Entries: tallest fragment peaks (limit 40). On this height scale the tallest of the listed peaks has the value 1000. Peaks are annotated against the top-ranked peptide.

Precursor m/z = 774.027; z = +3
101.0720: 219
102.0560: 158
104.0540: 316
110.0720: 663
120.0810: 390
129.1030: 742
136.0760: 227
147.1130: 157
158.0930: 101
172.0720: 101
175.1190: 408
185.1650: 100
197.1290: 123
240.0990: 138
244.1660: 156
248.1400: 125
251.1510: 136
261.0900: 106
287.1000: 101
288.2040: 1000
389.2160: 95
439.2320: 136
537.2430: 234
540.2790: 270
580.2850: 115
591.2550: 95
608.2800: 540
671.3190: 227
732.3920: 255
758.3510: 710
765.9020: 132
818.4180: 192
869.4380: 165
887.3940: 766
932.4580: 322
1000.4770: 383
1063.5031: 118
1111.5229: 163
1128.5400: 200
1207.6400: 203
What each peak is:
y7 887.3940
y6 758.3510
imm(H) 110.0720
b6 608.2800
y1 175.1190
y8 1000.4770
b9 932.4580
imm(M) 104.0540
y4 540.2790
b5 537.2430
imm(Y) 136.0760
y5 671.3190
imm(Q) 101.0720
y9 1128.5400
b8 818.4180
imm(E) 102.0560
internal-IH 251.1510
y3 439.2320
b10 1063.5031
a6 580.2850
internal-ME 261.0900
b3 287.1000
y1-NH3 158.0930
b2 172.0720
b6-NH3 591.2550
Candidate peptides: {"NGDIHAPINMEQLESMTYTR": "99%"}
PTMs: none; Molecular formula: C97H154N28O34S2; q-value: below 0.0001; Observed mass: 2319.059 Da; Order taken from the database: N1-G2, I4-H5, P7-I8, Y18-T19

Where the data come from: Origin (species): Neurospora crassa. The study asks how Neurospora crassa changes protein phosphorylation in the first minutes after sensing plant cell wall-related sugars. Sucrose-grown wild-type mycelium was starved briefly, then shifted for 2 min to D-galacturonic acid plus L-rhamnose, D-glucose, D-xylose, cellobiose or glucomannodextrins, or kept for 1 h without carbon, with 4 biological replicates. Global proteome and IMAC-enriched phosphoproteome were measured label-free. The sample: strain: FGSC 2489; genotype: wild type; medium: Vogel's salts, pre-grown on 2% sucrose; treatment: D-galacturonic acid + L-rhamnose; dose: 1 mM each; time: 2 minute. The proteins were cleaved with trypsin. MS/MS acquired on Q Exactive.